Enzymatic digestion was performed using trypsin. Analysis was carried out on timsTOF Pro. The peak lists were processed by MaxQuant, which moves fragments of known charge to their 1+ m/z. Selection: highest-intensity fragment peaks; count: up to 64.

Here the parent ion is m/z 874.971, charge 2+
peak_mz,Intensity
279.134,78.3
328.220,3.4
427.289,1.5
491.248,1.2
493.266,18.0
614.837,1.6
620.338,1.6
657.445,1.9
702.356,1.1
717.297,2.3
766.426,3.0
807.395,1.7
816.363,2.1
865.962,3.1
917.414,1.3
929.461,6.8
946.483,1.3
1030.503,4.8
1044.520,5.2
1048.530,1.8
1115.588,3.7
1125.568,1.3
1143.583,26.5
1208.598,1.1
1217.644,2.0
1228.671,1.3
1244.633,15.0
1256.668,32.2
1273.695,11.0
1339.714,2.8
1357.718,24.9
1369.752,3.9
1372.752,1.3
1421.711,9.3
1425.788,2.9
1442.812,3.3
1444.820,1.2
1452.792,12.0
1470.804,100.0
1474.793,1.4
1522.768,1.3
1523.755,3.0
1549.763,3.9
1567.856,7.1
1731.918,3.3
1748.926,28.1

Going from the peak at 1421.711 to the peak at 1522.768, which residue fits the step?
The spacing comes out at 101.057. That corresponds to threonine (T), residue mass 101.048.

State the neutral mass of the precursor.
1747.927 Da; that is (m/z − 1.00728) times 2.

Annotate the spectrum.
279.134 = y2+ +PY | 493.266 = y3+ +K(+86.04) | 1421.711 = y11+ | 1522.768 = y12+ +T | 328.220 = b3+ +LLT | 766.426 = b7+ | 1044.520 = b9+ +YD | 1143.583 = b10+ +V | 1256.668 = b11+ +L | 1470.804 = b12+ +K(+86.04) | 1567.856 = b13+ +P | 702.356 = y11-H2O++ | 1125.568 = b10-H2O+ | 1452.792 = b12-H2O+ | 1115.588 = a10+ | 1228.671 = a11+ | 1442.812 = a12+ | 865.962 = precursor-H2O++ | 1748.926 = precursor+ | 427.289 = internal VLK(+86.04) | 491.248 = internal YDVL | 717.297 = internal PGFHYD

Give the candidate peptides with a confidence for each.
1. LLTPGFHYDVLK(+86.04)PY, very likely